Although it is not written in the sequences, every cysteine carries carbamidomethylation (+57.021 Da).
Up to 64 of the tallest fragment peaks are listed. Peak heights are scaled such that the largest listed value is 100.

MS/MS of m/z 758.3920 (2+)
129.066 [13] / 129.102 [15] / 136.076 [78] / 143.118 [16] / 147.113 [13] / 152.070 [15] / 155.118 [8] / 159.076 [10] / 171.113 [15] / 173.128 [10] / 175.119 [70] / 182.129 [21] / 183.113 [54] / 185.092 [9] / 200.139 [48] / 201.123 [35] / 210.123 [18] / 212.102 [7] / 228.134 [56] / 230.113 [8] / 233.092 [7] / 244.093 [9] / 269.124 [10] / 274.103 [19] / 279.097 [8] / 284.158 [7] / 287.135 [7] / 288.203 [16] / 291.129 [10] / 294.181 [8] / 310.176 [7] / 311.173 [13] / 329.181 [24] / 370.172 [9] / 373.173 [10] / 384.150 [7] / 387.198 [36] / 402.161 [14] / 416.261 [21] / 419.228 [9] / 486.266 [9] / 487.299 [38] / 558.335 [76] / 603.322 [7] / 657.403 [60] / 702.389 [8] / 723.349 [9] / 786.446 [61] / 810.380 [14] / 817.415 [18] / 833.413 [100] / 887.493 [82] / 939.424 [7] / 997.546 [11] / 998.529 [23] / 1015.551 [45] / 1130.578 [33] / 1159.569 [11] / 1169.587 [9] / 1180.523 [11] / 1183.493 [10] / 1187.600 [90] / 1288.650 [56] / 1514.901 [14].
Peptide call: GAVTGDQTEVAAQIR
Assignment confidence: confident
PTMs: none
Chemical formula: C62H106N20O24
Calculated monoisotopic mass: 1514.7689 Da
Mass error: +0.4 ppm
Matched intensity: 68%
Bonds covered: 13 of 14
Neutral mass: 1514.769 Da
Order not shown by the fragments: G1-A2
Fragment annotation: 129.066: b2+, 143.118: int(AV-CO), 159.076: int(TG), 171.113: int(AV), 173.128: int(VT-CO), 175.119: y1+, 183.113: int(VT-H2O), 200.139: a3+, 201.123: int(VT), 210.123: b3-H2O+, 212.102: int(QT-H2O), 228.134: b3+, 230.113: int(QT), 244.093: int(DQ), 274.103: int(TGD), 288.203: y2+, 311.173: b4-H2O+, 329.181: b4+, 373.173: int(VTGD), 402.161: int(TGDQ), 416.261: y3+, 487.299: y4+, 558.335: y5+, 657.403: y6+, 786.446: y7+, 887.493: y8+, 997.546: y9-H2O+, 998.529: y9-NH3+, 1015.551: y9+, 1130.578: y10+, 1169.587: y11-H2O+, 1187.600: y11+, 1288.650: y12+

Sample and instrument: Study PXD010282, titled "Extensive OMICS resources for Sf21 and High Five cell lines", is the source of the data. Species listed for the study: Spodoptera frugiperda and Trichoplusia ni. The sample: strain: Sf21; material: cells; extract: tryptic peptides, high pH reversed-phase prefractionated; method: MaxQuant Andromeda peak list, HCD FTMS. Digestion of the proteins employed trypsin. The software merged each recognised isotope cluster into one peak at charge 1.